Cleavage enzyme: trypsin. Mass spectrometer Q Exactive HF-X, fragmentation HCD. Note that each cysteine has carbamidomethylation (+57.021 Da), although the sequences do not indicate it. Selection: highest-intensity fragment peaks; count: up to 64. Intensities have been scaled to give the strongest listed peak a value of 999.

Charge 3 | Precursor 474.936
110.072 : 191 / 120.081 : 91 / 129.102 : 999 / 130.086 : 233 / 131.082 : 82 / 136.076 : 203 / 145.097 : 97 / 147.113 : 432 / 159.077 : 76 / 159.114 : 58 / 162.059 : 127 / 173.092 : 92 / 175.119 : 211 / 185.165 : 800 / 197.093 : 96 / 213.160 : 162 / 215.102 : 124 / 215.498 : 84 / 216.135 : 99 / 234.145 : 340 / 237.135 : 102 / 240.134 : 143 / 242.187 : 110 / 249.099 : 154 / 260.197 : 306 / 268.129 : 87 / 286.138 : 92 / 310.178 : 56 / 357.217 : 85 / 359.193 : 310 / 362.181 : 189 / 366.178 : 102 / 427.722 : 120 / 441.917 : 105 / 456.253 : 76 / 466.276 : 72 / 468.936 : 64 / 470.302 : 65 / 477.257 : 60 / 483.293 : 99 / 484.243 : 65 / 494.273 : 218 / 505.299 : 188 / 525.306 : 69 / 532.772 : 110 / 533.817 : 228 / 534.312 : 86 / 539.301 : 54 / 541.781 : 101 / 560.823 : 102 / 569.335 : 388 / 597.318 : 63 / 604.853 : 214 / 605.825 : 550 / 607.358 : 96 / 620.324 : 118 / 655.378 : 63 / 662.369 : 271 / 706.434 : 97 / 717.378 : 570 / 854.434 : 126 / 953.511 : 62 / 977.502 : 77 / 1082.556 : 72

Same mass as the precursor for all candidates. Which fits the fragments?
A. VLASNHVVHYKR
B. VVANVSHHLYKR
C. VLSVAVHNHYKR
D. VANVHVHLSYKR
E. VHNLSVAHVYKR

C, i.e. VLSVAVHNHYKR.

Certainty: very high, 99%
Peak labels: y1 = 175.119 | y3 = 466.276 | y5 = 717.378 | y5^2 = 359.193 | y6 = 854.434 | y6^2 = 427.722 | y7 = 953.511 | y7^2 = 477.257 | y10^2 = 605.825 | y11^2 = 662.369 | y11^3 = 441.917 | b2 = 213.160 | b5 = 470.302 | b7 = 706.434 | y10-NH3^2 = 597.318 | a2 = 185.165 | precursor-H2O^3 = 468.936 | H immonium = 110.072 | Y immonium = 136.076